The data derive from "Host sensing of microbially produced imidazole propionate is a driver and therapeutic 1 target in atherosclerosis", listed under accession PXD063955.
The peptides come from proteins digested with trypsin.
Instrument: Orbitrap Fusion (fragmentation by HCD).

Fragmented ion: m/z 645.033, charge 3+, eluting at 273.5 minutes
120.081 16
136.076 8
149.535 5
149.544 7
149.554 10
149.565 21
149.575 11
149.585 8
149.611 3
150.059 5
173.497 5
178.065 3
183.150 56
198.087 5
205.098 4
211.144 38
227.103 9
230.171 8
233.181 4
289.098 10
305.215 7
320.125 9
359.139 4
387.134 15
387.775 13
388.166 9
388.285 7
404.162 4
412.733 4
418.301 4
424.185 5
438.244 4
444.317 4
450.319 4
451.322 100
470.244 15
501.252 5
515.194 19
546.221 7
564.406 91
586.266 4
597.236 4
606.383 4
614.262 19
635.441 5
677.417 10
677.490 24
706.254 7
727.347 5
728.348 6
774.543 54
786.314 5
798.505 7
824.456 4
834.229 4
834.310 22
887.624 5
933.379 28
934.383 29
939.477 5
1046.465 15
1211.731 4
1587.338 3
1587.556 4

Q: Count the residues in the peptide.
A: Its length is 14 residues.

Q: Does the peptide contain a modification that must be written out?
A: Yes, list carbamidomethylation on C6 and a TMTpro tag on K14.

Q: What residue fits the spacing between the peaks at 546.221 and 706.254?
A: Here the gap is 160.033, a match for cysteine (C) with carbamidomethylation with its residue mass of 160.031.

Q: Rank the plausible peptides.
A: FGDPEC[+57.0215]QVILPLLK[+304.2071]
How sure: 99%

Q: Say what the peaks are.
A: y1 = 451.322 | y2 = 564.406 | y3 = 677.490 | y4 = 774.543 | y4^2 = 387.775 | y5 = 887.624 | y5^2 = 444.317 | b2 = 205.098 | b3 = 320.125 | b5 = 546.221 | b6 = 706.254 | b7 = 834.310 | b8 = 933.379 | b9 = 1046.465 | internal LP-CO = 183.150 | internal LP = 211.144 | internal PE = 227.103 | internal C[+57.0215]Q = 289.098 | internal PEC[+57.0215] = 387.134 | internal C[+57.0215]QV = 388.166 | internal C[+57.0215]QVI = 501.252 | internal PEC[+57.0215]Q = 515.194 | internal PEC[+57.0215]QV = 614.262 | internal PEC[+57.0215]QVI = 727.347 | Imm-F = 120.081 | whole tag = 305.215 | b8 M+1 = 934.383

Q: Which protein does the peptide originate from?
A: Trifunctional purine biosynthetic protein adenosine-3 (Gart, Q64737), residues 293 to 306.

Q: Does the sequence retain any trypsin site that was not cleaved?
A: No site was missed.

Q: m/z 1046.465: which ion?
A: mz=1046.465; ion=b9; description=the first 9 residues (FGDPECQVI), charge 1+